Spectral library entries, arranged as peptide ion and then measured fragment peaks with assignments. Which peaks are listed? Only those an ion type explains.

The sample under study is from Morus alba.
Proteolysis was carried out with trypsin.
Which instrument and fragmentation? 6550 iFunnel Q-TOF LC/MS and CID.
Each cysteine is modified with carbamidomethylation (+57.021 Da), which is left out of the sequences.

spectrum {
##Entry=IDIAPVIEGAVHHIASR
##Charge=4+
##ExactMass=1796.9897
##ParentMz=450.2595
                mz relative abundance                ion
            70.064                247         immonium P
            72.079                313         immonium V
            86.095                999       immonium L/I
           201.125                134                 a2
           229.117                158                 b2
           268.162                 70            int APV
           300.153                 49            int DIA
           342.204                 67                 b3
           360.697                101               y6^2
           381.250                 49           int IAPV
           445.747                 69               y8^2
           446.269                 83                 y4
           462.600                 92              y13^3
           474.260                463               y9^2
           530.277                122          y10-NH3^2
           538.782                244              y10^2
           609.353                136                 b6
           693.391                191              y13^2
}
Est. probability: 0.90

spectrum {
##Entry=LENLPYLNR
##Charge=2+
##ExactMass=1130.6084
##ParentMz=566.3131
                mz relative abundance                ion
            70.062                 75         immonium P
            86.094                780       immonium L/I
           175.117                 64                 y1
           215.140                156                 a2
           228.133                110             int NL
           243.132                610                 b2
           357.177                439                 b3
           442.265                207                 a4
           445.245                 38               y7^2
           453.230                 37             b4-NH3
           470.258                303                 b4
           488.247                 61           int NLPY
           557.793                 37    precursor-NH3^2
           662.361                999                 y5
           713.346                 50             b6-NH3
           775.448                108                 y6
           889.488                151                 y7
          1018.531                 81                 y8
}
Est. probability: 0.98